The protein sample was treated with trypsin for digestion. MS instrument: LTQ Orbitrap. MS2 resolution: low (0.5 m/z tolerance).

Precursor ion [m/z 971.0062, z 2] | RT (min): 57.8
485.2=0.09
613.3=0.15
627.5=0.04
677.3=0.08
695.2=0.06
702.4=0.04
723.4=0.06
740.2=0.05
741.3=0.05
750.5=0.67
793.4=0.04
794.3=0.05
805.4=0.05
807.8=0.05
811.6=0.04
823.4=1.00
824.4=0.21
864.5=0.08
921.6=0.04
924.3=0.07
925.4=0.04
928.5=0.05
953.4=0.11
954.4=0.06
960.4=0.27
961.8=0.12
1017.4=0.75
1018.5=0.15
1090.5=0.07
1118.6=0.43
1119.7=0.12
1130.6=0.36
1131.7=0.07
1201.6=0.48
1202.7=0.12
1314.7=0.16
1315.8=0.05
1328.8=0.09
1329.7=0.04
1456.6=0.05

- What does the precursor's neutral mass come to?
  Using (m/z − 1.00728) × 2, the mass is 1939.998 Da.

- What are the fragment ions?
  y4 (485.2); y6 (613.3); b8-NH3 (723.4); b8 (740.2); y16^2 (750.5); b9-H2O (793.4); b9-NH3 (794.3); y8-H2O (805.4); y17^2 (807.8); b9 (811.6); y8 (823.4); y8 isotope (824.4); y18^2 (864.5); y19^2 (921.6); y9 (960.4); precursor-H2O^2 (961.8); y10 (1017.4); y10 isotope (1018.5); b12 (1118.6); b12 isotope (1119.7); y11 (1130.6); y11 isotope (1131.7); y12 (1201.6); y12 isotope (1202.7); y13 (1314.7); y13 isotope (1315.8); b14 (1328.8); b14 isotope (1329.7)

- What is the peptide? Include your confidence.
  VNIDGGAIALGHPLGASGC[Carbamidomethyl]R[Label:13C(6)]
How sure: 0.99

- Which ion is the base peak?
  The identity of the m/z 823.4 peak is y8: the last 8 residues (PLGASGCR), charge 1+.